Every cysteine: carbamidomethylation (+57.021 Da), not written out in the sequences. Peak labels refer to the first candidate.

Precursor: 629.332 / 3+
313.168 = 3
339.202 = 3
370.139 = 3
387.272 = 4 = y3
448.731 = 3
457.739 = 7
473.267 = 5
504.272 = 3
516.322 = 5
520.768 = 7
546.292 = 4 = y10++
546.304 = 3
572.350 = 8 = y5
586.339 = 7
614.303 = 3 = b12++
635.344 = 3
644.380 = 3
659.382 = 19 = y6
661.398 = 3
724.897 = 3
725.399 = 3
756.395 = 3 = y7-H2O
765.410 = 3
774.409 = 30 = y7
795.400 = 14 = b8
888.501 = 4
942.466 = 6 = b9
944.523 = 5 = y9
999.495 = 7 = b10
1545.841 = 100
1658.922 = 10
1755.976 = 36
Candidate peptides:
#1 ILHTGN[+0.9840]GTFGLDSGQVIR (0.80)
#2 none of these (0.20)

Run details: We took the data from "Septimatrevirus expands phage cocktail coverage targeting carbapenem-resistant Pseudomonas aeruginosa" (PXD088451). The peptides result from digestion with trypsin. The instrument in this experiment was timsTOF HT.